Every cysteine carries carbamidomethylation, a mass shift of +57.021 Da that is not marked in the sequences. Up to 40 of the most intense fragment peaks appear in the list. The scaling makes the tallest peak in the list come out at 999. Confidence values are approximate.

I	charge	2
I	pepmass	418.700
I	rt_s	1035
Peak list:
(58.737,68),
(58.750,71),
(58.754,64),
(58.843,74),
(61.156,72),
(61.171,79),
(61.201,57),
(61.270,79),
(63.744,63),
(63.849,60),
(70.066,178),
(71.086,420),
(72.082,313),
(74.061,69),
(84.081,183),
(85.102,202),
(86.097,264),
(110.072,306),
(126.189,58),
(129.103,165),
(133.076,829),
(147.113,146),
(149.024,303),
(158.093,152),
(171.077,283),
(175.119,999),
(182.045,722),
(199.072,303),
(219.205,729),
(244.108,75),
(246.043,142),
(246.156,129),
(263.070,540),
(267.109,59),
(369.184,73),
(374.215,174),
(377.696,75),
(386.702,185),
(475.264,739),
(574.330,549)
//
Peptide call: DM[Oxidation]VTQAR, probability 0.99
PTMs: oxidation on M2
Calculated mass: 835.3858 Da
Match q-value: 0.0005
Measured neutral mass: 835.385 Da
Order taken from the database: D1-M2
What each peak is: 175.119 (y1) | 246.156 (y2) | 374.215 (y3) | 475.264 (y4) | 574.330 (y5) | 263.070 (b2) | 158.093 (y1-17) | 199.072 (b2-64) | 386.702 (precursor-64^2) | 72.082 (imm. V) | 74.061 (imm. T)

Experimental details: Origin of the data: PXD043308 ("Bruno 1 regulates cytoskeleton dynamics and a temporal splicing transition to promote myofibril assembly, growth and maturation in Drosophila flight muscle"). The sample originates from Drosophila melanogaster. The sample: material: flight muscle. enzyme=trypsin. Fragment spectra were generated by HCD and measured on Q Exactive HF.